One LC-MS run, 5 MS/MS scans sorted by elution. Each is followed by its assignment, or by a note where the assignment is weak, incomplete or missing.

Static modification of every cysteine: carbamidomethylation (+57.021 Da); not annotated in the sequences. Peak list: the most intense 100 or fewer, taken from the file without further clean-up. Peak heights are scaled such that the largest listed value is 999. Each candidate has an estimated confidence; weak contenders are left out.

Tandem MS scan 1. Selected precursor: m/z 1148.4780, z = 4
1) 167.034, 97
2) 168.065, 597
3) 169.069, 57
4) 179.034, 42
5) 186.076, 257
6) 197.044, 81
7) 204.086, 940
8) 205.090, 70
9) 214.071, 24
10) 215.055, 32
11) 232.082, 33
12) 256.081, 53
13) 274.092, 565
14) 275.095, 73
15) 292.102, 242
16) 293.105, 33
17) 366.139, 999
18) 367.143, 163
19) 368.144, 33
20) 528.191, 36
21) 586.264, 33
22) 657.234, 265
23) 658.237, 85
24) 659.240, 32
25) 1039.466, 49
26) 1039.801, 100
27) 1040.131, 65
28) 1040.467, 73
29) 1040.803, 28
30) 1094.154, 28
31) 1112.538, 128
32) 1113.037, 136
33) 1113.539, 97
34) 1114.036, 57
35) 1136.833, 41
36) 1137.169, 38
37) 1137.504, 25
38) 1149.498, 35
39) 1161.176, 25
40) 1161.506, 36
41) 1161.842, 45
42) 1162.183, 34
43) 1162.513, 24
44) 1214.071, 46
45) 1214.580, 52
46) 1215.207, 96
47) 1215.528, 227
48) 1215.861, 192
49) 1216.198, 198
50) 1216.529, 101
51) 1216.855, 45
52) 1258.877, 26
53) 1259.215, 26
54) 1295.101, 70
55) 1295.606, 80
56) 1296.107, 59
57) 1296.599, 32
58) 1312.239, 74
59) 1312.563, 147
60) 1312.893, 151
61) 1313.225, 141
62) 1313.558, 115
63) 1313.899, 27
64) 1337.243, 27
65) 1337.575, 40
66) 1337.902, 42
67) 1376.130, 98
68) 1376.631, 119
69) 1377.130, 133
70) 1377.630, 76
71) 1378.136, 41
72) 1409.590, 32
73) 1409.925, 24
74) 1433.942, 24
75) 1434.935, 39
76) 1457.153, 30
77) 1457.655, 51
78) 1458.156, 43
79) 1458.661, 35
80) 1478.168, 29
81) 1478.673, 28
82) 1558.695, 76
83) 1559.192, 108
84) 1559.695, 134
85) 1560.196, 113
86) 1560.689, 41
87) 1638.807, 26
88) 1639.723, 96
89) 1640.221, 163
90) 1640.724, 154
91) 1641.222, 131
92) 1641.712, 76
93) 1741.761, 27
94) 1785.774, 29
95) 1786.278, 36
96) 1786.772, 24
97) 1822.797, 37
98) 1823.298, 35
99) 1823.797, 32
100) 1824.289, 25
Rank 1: IPCSQPPQIEHGTIN(HexNAc5Hex6NeuAc2)SSR
Confidence in the match: 0.90
PTMs: an N-glycan of composition HexNAc5Hex6NeuAc2 on N15
Theoretical neutral mass: 4589.8843 Da
Bond coverage: 1 of 17
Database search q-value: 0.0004
Identified fragments: 168.065 HexNAc-2H2O oxonium, 169.069 HexNAc-2H2O oxonium M+1, 186.076 HexNAc-H2O oxonium, 204.086 HexNAc oxonium, 205.090 HexNAc oxonium M+1, 274.092 NeuAc-H2O oxonium, 275.095 NeuAc-H2O oxonium M+1, 292.102 NeuAc oxonium, 293.105 NeuAc oxonium M+1, 366.139 HexHexNAc oxonium, 367.143 HexHexNAc oxonium M+1, 368.144 HexHexNAc oxonium M+2, 528.191 Hex2HexNAc oxonium, 586.264 b5, 657.234 HexHexNAcNeuAc oxonium, 658.237 HexHexNAcNeuAc oxonium M+1, 659.240 HexHexNAcNeuAc oxonium M+2, 1112.538 Y1++, 1113.037 Y1++ M+1, 1113.539 Y1++ M+2, 1114.036 Y1++ M+3, 1214.071 Y2++, 1214.580 Y2++ M+1, 1295.101 Y3++, 1295.606 Y3++ M+1, 1296.107 Y3++ M+2, 1296.599 Y3++ M+3, 1376.130 Y4++, 1376.631 Y4++ M+1, 1377.130 Y4++ M+2, 1377.630 Y4++ M+3, 1457.153 Y5++, 1457.655 Y5++ M+1, 1458.156 Y5++ M+2, 1458.661 Y5++ M+3

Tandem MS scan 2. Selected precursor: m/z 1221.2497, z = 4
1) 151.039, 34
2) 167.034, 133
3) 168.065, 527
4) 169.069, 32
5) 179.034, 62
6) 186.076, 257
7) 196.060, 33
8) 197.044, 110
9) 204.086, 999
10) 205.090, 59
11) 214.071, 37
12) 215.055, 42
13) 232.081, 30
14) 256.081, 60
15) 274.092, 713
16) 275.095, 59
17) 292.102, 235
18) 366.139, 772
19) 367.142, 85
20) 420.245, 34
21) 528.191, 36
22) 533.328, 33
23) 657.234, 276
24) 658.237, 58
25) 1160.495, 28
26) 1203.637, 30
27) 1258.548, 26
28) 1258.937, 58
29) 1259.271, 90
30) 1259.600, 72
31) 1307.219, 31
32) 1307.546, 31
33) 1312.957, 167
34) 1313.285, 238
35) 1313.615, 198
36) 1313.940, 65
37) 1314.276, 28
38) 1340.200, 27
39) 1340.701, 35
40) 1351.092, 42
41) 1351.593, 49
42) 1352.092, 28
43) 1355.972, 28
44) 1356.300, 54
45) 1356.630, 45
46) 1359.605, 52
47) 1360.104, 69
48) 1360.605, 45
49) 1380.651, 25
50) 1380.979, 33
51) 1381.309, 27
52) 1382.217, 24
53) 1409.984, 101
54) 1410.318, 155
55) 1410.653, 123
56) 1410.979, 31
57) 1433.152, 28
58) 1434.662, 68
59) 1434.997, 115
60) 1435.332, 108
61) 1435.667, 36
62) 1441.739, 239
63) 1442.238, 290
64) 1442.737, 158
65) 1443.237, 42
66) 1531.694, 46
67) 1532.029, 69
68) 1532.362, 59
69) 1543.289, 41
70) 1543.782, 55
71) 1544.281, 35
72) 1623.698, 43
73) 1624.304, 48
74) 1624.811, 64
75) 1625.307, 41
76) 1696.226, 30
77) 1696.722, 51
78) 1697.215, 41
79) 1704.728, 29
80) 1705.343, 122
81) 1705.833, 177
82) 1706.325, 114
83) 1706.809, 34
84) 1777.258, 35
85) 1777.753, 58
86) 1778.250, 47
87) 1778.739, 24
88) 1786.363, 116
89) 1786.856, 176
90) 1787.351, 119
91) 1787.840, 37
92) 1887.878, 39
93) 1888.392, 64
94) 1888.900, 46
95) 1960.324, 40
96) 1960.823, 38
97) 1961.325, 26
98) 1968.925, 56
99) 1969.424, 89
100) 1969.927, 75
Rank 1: not identified

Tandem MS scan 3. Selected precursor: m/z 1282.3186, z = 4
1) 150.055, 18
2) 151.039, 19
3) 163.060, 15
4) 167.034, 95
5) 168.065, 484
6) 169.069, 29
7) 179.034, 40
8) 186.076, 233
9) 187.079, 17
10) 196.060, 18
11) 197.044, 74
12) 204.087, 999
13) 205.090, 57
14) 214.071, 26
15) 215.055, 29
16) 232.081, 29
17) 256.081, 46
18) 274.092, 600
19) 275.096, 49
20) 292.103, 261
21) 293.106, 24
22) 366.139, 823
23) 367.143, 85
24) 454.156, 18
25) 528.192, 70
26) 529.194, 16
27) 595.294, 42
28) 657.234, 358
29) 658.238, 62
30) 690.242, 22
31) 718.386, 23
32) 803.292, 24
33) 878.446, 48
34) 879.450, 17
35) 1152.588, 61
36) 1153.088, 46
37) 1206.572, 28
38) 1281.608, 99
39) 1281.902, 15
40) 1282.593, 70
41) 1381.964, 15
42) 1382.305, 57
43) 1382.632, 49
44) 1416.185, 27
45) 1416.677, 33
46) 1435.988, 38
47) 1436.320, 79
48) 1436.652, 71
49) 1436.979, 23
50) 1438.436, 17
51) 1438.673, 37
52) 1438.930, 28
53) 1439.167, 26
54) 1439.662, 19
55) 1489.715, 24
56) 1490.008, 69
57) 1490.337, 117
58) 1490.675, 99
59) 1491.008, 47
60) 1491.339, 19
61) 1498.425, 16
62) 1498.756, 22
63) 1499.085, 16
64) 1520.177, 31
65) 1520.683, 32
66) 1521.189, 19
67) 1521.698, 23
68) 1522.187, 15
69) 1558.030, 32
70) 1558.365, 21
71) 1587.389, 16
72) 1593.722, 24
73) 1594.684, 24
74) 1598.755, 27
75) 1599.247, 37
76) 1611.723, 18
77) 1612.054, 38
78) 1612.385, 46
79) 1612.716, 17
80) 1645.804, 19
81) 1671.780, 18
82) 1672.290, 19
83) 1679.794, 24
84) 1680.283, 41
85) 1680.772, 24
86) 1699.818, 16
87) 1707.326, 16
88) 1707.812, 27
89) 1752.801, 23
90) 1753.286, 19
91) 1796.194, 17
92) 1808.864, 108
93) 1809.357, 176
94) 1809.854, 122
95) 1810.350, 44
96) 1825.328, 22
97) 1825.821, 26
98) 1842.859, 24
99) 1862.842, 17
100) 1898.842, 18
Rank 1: no reliable match

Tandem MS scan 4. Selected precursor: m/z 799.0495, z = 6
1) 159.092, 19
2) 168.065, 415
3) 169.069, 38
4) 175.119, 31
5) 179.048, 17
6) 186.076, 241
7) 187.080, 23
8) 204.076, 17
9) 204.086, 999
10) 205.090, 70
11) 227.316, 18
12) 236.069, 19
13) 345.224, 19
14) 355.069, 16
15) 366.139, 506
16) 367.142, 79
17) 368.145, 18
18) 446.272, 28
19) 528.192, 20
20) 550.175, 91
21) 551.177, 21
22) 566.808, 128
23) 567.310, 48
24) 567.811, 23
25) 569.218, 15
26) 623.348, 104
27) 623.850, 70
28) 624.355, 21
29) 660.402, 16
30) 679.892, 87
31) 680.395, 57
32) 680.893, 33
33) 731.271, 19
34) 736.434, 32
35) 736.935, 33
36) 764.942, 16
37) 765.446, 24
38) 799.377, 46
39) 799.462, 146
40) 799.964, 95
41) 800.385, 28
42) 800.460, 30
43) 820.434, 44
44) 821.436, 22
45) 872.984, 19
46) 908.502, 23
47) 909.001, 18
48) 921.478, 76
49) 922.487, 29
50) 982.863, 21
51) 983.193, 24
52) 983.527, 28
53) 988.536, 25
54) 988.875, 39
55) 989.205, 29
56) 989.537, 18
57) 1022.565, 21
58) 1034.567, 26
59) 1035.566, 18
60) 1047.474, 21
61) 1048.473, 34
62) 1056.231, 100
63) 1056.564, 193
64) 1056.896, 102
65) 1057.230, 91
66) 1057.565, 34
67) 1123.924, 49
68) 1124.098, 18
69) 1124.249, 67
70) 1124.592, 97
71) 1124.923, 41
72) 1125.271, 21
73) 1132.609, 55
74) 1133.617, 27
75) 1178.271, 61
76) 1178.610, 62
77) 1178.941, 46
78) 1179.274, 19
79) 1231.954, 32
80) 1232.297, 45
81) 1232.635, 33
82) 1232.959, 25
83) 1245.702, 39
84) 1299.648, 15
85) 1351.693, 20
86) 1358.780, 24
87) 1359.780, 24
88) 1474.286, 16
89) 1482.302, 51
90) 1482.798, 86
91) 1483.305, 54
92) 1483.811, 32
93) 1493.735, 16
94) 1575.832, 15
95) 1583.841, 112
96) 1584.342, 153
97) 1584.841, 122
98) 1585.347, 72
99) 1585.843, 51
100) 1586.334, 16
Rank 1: LSLHRPALEDLLLGSEAN(HexNAc5Hex5)LTCTLTGLR
Confidence in the match: 0.90
PTMs: an N-glycan of composition HexNAc5Hex5 on N18
Theoretical neutral mass: 4788.2520 Da
Bond coverage: 14 of 26
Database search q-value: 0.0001
Identified fragments: 168.065 HexNAc-2H2O oxonium, 169.069 HexNAc-2H2O oxonium M+1, 175.119 y1, 186.076 HexNAc-H2O oxonium, 187.080 HexNAc-H2O oxonium M+1, 204.086 HexNAc oxonium, 205.090 HexNAc oxonium M+1, 345.224 y3, 366.139 HexHexNAc oxonium, 367.142 HexHexNAc oxonium M+1, 368.145 HexHexNAc oxonium M+2, 446.272 y4, 528.192 Hex2HexNAc oxonium, 566.808 b10++, 567.310 b10++ M+1, 567.811 b10++ M+2, 623.348 b11++, 623.850 b11++ M+1, 624.355 b11++ M+2, 660.402 y6, 679.892 b12++, 680.395 b12++ M+1, 680.893 b12++ M+2, 736.434 b13++, 736.935 b13++ M+1, 764.942 b14++, 765.446 b14++ M+1, 820.434 y7, 821.436 y7 M+1, 872.984 b16++, 908.502 b17++, 909.001 b17++ M+1, 921.478 y8, 922.487 y8 M+1, 988.536 Y0+++, 988.875 Y0+++ M+1, 989.205 Y0+++ M+2, 989.537 Y0+++ M+3, 1034.567 y9, 1035.566 y9 M+1, 1056.231 Y1+++, 1056.564 Y1+++ M+1, 1056.896 Y1+++ M+2, 1057.230 Y1+++ M+3, 1123.924 Y2+++, 1124.249 Y2+++ M+1, 1124.592 Y2+++ M+2, 1124.923 Y2+++ M+3, 1132.609 b10, 1133.617 b10 M+1, 1231.954 Y4+++, 1232.297 Y4+++ M+1, 1232.635 Y4+++ M+2, 1245.702 b11, 1358.780 b12, 1359.780 b12 M+1, 1482.302 Y0++, 1482.798 Y0++ M+1, 1483.305 Y0++ M+2, 1483.811 Y0++ M+3, 1583.841 Y1++, 1584.342 Y1++ M+1, 1584.841 Y1++ M+2, 1585.347 Y1++ M+3

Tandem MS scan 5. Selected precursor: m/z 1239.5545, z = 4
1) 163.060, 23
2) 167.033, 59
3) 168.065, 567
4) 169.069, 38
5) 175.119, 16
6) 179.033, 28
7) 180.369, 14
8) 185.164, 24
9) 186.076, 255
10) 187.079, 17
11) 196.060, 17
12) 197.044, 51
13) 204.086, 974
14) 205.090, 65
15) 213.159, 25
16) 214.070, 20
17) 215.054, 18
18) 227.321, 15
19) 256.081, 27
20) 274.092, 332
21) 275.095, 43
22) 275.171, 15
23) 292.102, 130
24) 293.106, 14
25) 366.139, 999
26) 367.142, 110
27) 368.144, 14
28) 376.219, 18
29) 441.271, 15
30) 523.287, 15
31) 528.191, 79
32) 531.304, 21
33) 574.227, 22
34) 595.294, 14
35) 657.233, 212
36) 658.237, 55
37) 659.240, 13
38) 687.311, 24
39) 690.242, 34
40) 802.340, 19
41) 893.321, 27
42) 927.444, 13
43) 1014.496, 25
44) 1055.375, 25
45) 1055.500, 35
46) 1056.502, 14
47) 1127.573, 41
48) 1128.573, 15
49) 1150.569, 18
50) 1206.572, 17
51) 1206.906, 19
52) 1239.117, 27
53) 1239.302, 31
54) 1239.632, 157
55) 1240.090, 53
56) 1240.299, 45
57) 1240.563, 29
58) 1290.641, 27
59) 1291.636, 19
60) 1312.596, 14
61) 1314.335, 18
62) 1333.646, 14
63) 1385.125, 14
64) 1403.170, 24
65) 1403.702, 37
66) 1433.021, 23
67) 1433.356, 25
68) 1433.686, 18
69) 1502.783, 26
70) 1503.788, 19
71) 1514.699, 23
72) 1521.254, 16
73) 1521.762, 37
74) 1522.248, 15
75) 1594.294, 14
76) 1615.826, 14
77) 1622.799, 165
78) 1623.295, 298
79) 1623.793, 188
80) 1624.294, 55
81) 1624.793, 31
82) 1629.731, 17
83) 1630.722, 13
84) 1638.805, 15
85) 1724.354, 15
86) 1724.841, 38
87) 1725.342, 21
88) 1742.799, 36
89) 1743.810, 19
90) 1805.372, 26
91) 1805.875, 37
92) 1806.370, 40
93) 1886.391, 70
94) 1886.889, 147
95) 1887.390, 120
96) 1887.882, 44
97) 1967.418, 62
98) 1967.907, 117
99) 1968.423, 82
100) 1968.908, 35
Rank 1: IVLDPSGSMNIYLVLDGSDSIGASN(HexNAc4Hex5NeuAc1)FTGAK
Confidence in the match: 0.90
PTMs: an N-glycan of composition HexNAc4Hex5NeuAc1 on N25
Theoretical neutral mass: 4954.1833 Da
Bond coverage: 10 of 29
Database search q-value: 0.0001
Identified fragments: 168.065 HexNAc-2H2O oxonium, 169.069 HexNAc-2H2O oxonium M+1, 185.164 a2, 186.076 HexNAc-H2O oxonium, 187.079 HexNAc-H2O oxonium M+1, 204.086 HexNAc oxonium, 205.090 HexNAc oxonium M+1, 213.159 b2, 274.092 NeuAc-H2O oxonium, 275.095 NeuAc-H2O oxonium M+1, 275.171 y3, 292.102 NeuAc oxonium, 293.106 NeuAc oxonium M+1, 366.139 HexHexNAc oxonium, 367.142 HexHexNAc oxonium M+1, 368.144 HexHexNAc oxonium M+2, 376.219 y4, 441.271 b4, 523.287 y5, 528.191 Hex2HexNAc oxonium, 574.227 int(PSGSMN), 657.233 HexHexNAcNeuAc oxonium, 658.237 HexHexNAcNeuAc oxonium M+1, 659.240 HexHexNAcNeuAc oxonium M+2, 1014.496 b10, 1127.573 b11, 1128.573 b11 M+1, 1290.641 b12, 1291.636 b12 M+1, 1502.783 b14, 1503.788 b14 M+1, 1521.254 Y0++, 1521.762 Y0++ M+1, 1622.799 Y1++, 1623.295 Y1++ M+1, 1623.793 Y1++ M+2, 1624.294 Y1++ M+3, 1638.805 y17, 1724.354 Y2++, 1724.841 Y2++ M+1, 1725.342 Y2++ M+2, 1805.372 Y3++, 1805.875 Y3++ M+1, 1806.370 Y3++ M+2, 1886.391 Y4++, 1886.889 Y4++ M+1, 1887.390 Y4++ M+2, 1887.882 Y4++ M+3, 1967.418 Y5++, 1967.907 Y5++ M+1, 1968.423 Y5++ M+2, 1968.908 Y5++ M+3

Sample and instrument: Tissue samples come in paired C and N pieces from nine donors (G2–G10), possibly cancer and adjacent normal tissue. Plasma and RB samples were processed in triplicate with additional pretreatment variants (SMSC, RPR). Sample conditions: material: plasma. Proteolysis was carried out with trypsin. Fragmentation used: HCD.